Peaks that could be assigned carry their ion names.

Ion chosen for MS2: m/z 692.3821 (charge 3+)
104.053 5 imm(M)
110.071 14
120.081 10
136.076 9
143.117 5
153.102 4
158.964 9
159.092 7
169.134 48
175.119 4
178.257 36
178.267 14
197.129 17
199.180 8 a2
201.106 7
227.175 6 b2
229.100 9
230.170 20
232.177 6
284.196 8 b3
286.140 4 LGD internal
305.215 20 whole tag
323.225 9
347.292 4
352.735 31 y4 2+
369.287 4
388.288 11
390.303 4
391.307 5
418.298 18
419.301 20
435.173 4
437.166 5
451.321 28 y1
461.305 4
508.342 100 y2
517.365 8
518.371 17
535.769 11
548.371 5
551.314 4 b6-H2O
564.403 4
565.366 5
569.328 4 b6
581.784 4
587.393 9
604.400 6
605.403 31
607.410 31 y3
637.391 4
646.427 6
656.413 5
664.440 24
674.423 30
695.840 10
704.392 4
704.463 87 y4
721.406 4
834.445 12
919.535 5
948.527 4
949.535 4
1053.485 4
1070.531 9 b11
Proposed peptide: ILGLGDLGC[Carbamidomethyl]NGMGIPVGK[TMTpro] 0.90
Calculated mass: 2074.1240 Da | Precursor error: +0.2 ppm | Matched intensity: 40% | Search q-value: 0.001 | From protein: NADP-dependent malic enzyme (Me1, P06801) | Protein's organism: Mus musculus | Precursor neutral mass: 2074.124 Da | Stretches of unproven order: L4-D6, L7-G11, M12-I14

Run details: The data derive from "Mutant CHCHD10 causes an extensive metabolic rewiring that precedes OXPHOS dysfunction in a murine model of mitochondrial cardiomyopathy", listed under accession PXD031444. The material is from Mus musculus. Conditions of this sample: material: heart. Enzymatic digestion was performed using trypsin. Acquisition details: instrument Orbitrap Fusion Lumos, fragmentation HCD.